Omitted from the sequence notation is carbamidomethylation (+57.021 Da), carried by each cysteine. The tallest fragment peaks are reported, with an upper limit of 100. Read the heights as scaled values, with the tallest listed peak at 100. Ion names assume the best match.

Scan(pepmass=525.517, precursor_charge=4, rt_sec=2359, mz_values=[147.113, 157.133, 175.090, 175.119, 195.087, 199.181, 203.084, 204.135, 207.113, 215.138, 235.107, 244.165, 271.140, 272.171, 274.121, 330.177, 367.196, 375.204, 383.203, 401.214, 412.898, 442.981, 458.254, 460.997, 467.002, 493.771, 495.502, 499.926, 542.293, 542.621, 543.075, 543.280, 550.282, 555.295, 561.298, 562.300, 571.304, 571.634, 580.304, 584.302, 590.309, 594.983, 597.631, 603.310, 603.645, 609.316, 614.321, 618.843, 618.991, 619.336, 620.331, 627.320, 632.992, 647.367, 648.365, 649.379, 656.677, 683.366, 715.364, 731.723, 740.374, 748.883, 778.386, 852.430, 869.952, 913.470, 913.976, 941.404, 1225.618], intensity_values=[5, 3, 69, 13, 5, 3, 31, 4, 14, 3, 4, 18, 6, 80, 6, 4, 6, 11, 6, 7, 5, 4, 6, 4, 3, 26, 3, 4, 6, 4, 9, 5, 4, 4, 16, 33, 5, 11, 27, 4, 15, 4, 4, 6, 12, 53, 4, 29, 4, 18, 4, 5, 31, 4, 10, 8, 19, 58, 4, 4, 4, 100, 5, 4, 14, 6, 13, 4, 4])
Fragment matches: y1 +R at 175.119, y2 +P at 272.171, y3 +E at 401.214, y8(2+) at 458.254, y9(2+) +A at 493.771, y10(2+) +H at 562.300, y10(3+) at 375.204, y11(2+) +L at 618.843, y11(3+) at 412.898, y12(2+) +E at 683.366, y13(2+) +M at 748.883, y14(2+) +K(+114.04) at 869.952, y14(3+) at 580.304, y15(2+) +S at 913.470, y15(3+) at 609.316, y16(3+) +A at 632.992, y17(3+) +A at 656.677, b2 +MA at 203.084, b3 +A at 274.121, y3-18 at 383.203, y13-17(2+) at 740.374, a2 at 175.090, internal SK(+114.04) at 330.177, y15(2+)+i at 913.976
ID: MAASK(+114.04)MELHALSTGREPR, 99%
Chemical formula: C86H147N29O28S2; Monoisotopic mass: 2098.0412 Da; Matched intensity: 70%; Cleavages seen: 13 of 17; Protein: Proteasome subunit beta type-10 (Psmb10, O35955); Protein positions: 97-114; Protein's organism: Mus musculus; Precursor neutral mass: 2098.039 Da

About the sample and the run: Species sampled: Mus musculus. The sample: material: macrophages; treatment: vehicle (PBS); extract: K-ε-GG ubiquitin remnant peptide enrichment. The enzyme used for digestion was trypsin. Precursors were fragmented using HCD; instrument: Q Exactive.